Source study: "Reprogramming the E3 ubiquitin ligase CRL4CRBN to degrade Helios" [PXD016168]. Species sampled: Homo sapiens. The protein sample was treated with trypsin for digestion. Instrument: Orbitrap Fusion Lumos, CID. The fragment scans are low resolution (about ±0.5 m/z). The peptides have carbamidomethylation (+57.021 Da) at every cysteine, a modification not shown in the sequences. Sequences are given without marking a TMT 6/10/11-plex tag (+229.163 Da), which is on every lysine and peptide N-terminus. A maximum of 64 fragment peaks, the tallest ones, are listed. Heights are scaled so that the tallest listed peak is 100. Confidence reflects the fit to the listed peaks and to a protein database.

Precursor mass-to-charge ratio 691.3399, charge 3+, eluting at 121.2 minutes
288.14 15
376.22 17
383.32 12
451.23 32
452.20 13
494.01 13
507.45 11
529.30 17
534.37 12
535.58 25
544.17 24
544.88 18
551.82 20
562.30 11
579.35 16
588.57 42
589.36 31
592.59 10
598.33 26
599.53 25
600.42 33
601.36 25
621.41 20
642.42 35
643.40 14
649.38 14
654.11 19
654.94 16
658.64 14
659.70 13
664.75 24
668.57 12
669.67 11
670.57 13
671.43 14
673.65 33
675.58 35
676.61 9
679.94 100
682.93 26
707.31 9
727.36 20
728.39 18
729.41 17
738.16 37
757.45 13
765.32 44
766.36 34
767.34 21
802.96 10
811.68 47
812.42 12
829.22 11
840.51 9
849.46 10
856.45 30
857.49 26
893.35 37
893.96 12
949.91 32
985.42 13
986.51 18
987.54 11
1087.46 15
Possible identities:
* GEIIDNDTEEEFYLR, 99%
PTMs: only the fixed ones
Calculated monoisotopic mass: 2070.9949 Da
Share of listed intensity explained: 37%
Bond coverage: 12 of 14
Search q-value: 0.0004
From protein: Beta-catenin-like protein 1 (CTNNBL1, Q8WYA6)
Position in protein: 470-484
Neutral mass: 2070.998 Da
Stretches of unproven order: G1-E2, N6-D7
Peak labels:
288.14 15 y(2)
376.22 17 n/a
383.32 12 n/a
451.23 32 y(3)
452.20 13 y(3) isotope
494.01 13 b(7) 2+
507.45 11 n/a
529.30 17 b(3)
534.37 12 n/a
535.58 25 n/a
544.17 24 b(8) 2+ or y(8) 2+
544.88 18 n/a
551.82 20 n/a
562.30 11 n/a
579.35 16 n/a
588.57 42 n/a
589.36 31 n/a
592.59 10 n/a
598.33 26 y(4)
599.53 25 n/a
600.42 33 n/a
601.36 25 n/a
621.41 20 n/a
642.42 35 b(4)
643.40 14 b(4) isotope
649.38 14 n/a
654.11 19 n/a
654.94 16 n/a
658.64 14 n/a
659.70 13 n/a
664.75 24 n/a
668.57 12 n/a
669.67 11 n/a
670.57 13 n/a
671.43 14 n/a
673.65 33 b(10) 2+
675.58 35 n/a
676.61 9 n/a
679.94 100 n/a
682.93 26 n/a
707.31 9 n/a
727.36 20 y(5)
728.39 18 n/a
729.41 17 n/a
738.16 37 b(11) 2+
757.45 13 b(5)
765.32 44 n/a
766.36 34 n/a
767.34 21 n/a
802.96 10 n/a
811.68 47 b(12) 2+
812.42 12 n/a
829.22 11 y(13) 2+
840.51 9 n/a
849.46 10 n/a
856.45 30 y(6)
857.49 26 n/a
893.35 37 y(14) 2+ or b(13) 2+
893.96 12 n/a
949.91 32 b(14) 2+
985.42 13 y(7)
986.51 18 b(7)
987.54 11 b(7) isotope
1087.46 15 b(8)